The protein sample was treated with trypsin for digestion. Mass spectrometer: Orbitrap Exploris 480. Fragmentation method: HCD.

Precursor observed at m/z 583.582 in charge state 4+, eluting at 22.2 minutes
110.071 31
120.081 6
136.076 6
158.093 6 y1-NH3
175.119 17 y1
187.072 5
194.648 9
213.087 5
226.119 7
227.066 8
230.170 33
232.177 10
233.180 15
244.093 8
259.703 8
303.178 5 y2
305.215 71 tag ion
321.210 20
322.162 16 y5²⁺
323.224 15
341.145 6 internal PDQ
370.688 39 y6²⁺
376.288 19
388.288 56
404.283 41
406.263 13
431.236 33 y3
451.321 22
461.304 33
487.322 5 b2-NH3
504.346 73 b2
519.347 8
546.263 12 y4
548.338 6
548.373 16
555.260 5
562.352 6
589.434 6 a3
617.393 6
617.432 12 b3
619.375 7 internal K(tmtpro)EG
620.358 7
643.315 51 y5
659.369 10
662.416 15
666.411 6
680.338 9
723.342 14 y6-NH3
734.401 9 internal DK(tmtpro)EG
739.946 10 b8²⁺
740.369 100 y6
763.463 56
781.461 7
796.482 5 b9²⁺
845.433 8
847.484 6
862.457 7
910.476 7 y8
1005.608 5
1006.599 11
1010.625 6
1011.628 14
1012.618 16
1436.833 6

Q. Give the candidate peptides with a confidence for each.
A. AK(tmtpro)IQDK(tmtpro)EGIPPDQQR, almost certain

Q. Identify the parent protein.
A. Ubiquitin-ribosomal protein eL40 fusion protein (UBA52, P62987), residues 28 to 42; the same sequence is also encoded elsewhere (other genes: 3).

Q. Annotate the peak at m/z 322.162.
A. You are looking at y5²⁺ at m/z 322.162, which corresponds to the last 5 residues (PDQQR), charge 2+.

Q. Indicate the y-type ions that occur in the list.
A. y1, y2, y3, y4, y5, y6 and y8.